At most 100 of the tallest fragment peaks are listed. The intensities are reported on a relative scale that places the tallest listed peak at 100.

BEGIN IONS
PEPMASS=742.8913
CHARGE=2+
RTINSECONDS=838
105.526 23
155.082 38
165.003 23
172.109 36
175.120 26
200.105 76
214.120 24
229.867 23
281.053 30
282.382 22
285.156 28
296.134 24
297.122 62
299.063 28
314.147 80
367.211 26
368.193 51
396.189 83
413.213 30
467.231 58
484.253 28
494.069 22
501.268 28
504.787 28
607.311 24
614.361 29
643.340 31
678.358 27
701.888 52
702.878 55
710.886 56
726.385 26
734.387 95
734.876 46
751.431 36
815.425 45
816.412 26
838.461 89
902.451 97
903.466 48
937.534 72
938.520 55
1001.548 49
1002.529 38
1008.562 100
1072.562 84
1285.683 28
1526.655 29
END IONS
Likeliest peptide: QANVAVSHAM(+15.99)LATR
Probability correct: 99%
Molecular formula: C61H105N21O20S
Calculated monoisotopic mass: 1483.7565 Da
Error: +7.7 ppm
Explained intensity: 59%
Bond coverage: 8 of 13
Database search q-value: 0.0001
Source protein: Mitochondrial inner membrane i-AAA protease supercomplex subunit YME1 (YME1, P32795)
Taxon: Saccharomyces cerevisiae
Neutral mass: 1483.768 Da
Stretches of unproven order: Q1-A2, A9-T13
Assignments: 1008.562 (y10-CH4SO); 902.451 (y8); 734.387 (parent-NH3^2+); 838.461 (y8-CH4SO); 1072.562 (y10); 396.189 (b4-NH3); 314.147 (b3); 200.105 (b2); 297.122 (b3-NH3); 467.231 (b5-NH3); 710.886 (parent-CH4SO^2+); 815.425 (y7); 172.109 (a2); 643.340 (y12^2+); 413.213 (b4); 614.361 (y6-CH4SO); 285.156 (ANV internal); 501.268 (y9^2+); 484.253 (b5); 1285.683 (y12); 678.358 (y6); 175.120 (y1); 296.134 (b3-H2O); 214.120 (NV internal)

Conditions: Organism of origin: Saccharomyces cerevisiae. Sample conditions: material: mitochondria; genotype: fmp40 deletion; method: Orbitrap Exploris 480, DDA positive mode. Proteins were cut into peptides with trypsin. Fragmentation method: HCD.